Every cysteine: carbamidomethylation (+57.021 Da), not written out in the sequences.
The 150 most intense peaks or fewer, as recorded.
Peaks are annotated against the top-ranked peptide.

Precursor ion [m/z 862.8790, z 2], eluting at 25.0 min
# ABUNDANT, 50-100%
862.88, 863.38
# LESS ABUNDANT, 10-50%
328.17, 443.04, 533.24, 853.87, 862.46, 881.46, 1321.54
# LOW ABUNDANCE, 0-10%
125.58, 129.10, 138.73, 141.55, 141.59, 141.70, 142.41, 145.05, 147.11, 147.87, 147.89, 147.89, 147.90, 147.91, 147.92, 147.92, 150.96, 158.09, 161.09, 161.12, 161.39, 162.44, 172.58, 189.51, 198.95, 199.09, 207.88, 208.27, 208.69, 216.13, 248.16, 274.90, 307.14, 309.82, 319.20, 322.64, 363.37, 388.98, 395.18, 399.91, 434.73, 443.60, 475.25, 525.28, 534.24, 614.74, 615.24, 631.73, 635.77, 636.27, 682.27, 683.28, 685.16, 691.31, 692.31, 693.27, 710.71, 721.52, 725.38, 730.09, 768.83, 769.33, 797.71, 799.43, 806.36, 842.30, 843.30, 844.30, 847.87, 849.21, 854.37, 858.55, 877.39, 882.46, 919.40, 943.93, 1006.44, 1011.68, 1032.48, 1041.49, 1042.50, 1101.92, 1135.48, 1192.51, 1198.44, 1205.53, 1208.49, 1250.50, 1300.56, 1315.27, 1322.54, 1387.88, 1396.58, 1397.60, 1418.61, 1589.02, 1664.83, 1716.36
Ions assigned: y1 +K = 147.11; y2 +C = 307.14; y4 +PE = 533.24; y5 +C = 693.27; y6 +L = 806.36; y7 +A = 877.39; y8 +E = 1006.44; y9 +E = 1135.48; y10 +D = 1250.50; y11 +A = 1321.54; y13++ +SK = 768.83; b5 = 475.25; b9 = 919.40; b10 +L = 1032.48; b11 +C = 1192.51; b13 +PE = 1418.61; y1-H2O = 129.10; a2 = 161.09; precursor-H2O++ = 853.87; precursor++ = 862.88; y4 isotope = 534.24; y13++ isotope = 769.33; precursor-H2O++ isotope = 854.37; precursor++ isotope = 863.38; y11 isotope = 1322.54
Candidate peptides:
- STSKADEEALCPECK, probability 99%
Mods: only the fixed ones
Chemical formula: C68H113N19O29S2
Precursor error: +2.4 ppm
Protein match: Putative regulatory protein FmdB zinc ribbon domain-containing protein (cbdbA1440, A0A916KN41)
Neutral mass: 1723.743 Da
Residues the ladder does not order: S1-T2, S3-K4, P12-E13

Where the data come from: Taxon: Dehalococcoides mccartyi CBDB1. Experimental condition: strain: CBDB1; material: cells; medium: carbonate-buffered synthetic medium with acetate, hydrogen and 1,2,3-trichlorobenzene. Protease: trypsin.